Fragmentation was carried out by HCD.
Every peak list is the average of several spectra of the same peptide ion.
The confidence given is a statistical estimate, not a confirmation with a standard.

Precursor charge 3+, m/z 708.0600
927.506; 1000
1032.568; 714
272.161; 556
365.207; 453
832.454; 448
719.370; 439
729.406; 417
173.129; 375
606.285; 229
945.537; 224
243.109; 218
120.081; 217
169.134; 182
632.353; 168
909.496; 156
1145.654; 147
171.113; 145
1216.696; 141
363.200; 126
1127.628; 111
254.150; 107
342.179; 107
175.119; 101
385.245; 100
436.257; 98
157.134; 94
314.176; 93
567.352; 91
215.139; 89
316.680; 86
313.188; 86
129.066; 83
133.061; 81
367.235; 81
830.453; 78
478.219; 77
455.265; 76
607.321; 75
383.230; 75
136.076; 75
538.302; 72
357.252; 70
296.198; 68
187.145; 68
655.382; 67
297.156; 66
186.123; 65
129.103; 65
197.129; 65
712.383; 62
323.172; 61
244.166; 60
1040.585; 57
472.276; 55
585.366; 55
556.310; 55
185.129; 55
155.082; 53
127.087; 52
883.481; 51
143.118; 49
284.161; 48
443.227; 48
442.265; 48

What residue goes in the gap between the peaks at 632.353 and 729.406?
The residue mass of proline (P) is 97.053, which matches the gap of 97.053.

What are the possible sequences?
GANVTLVSGPVSLPTPPFVNR (confidence 0.99)

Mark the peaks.
y8 at 927.506; y6^2+ at 365.207; y6 at 729.406; b3 at 243.109; immonium F at 120.081; y5 at 632.353; y8-H2O at 909.496; y10 at 1127.628; internal GPV at 254.150; b4 at 342.179; y1 at 175.119; y5^2+ at 316.680; b2 at 129.066; y7 at 830.453; b6-H2O at 538.302; b7 at 655.382; y6-NH3 at 712.383; y9 at 1040.585; b6 at 556.310; internal PVS at 284.161; b5 at 443.227

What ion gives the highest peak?
The signal at m/z 927.506 is annotated y8: the last 8 residues (PTPPFVNR), charge 1+.

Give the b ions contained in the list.
b2, b3, b4, b5, b6 and b7.

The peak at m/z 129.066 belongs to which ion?
The annotation at m/z 129.066 is b2, which stands for the first 2 residues (GA), charge 1+.

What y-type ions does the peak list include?
y1, y5, y6, y7, y8, y9 and y10.